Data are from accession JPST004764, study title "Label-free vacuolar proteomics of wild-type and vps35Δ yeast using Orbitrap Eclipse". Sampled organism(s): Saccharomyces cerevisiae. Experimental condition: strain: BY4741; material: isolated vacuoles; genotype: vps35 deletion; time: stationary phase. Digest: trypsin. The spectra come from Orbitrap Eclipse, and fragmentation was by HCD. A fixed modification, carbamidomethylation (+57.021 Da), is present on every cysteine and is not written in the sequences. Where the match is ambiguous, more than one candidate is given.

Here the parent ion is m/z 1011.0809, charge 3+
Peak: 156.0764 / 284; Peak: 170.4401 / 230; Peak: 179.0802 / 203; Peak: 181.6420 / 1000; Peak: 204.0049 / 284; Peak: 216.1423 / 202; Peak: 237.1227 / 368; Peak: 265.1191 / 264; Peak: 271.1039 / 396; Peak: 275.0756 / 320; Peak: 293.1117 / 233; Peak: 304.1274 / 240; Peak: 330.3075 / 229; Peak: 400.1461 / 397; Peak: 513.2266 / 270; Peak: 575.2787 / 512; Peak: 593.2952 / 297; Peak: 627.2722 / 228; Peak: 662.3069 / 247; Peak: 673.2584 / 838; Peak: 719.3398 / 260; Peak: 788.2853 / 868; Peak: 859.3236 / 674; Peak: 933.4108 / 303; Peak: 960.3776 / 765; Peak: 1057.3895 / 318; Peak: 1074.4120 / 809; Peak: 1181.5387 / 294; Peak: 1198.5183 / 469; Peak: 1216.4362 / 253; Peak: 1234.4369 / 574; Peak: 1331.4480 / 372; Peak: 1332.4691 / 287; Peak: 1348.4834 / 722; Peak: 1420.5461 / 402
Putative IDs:
  TYGTGISGSTCLIDDAANCNTADCLEDH (99%)
Modifications: only the fixed ones
Elemental formula: C120H187N35O51S3
Calculated monoisotopic mass: 3030.2277 Da
Explained intensity: 71%
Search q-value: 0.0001
Taxon: Saccharomyces cerevisiae
Measured neutral mass: 3030.221 Da
Peak annotations:
Peak: 156.0764 / 284 <y1>; Peak: 170.4401 / 230 <?>; Peak: 179.0802 / 203 <?>; Peak: 181.6420 / 1000 <?>; Peak: 204.0049 / 284 <?>; Peak: 216.1423 / 202 <?>; Peak: 237.1227 / 368 <a2>; Peak: 265.1191 / 264 <b2>; Peak: 271.1039 / 396 <y2>; Peak: 275.0756 / 320 <?>; Peak: 293.1117 / 233 <?>; Peak: 304.1274 / 240 <b3-H2O>; Peak: 330.3075 / 229 <?>; Peak: 400.1461 / 397 <y3>; Peak: 513.2266 / 270 <y4>; Peak: 575.2787 / 512 <b6-H2O>; Peak: 593.2952 / 297 <b6>; Peak: 627.2722 / 228 <?>; Peak: 662.3069 / 247 <b7-H2O>; Peak: 673.2584 / 838 <y5>; Peak: 719.3398 / 260 <b8-H2O>; Peak: 788.2853 / 868 <y6>; Peak: 859.3236 / 674 <y7>; Peak: 933.4108 / 303 <?>; Peak: 960.3776 / 765 <y8>; Peak: 1057.3895 / 318 <y9-NH3>; Peak: 1074.4120 / 809 <y9>; Peak: 1181.5387 / 294 <?>; Peak: 1198.5183 / 469 <b12>; Peak: 1216.4362 / 253 <y10-H2O>; Peak: 1234.4369 / 574 <y10>; Peak: 1331.4480 / 372 <y11-NH3>; Peak: 1332.4691 / 287 <?>; Peak: 1348.4834 / 722 <y11>; Peak: 1420.5461 / 402 <?>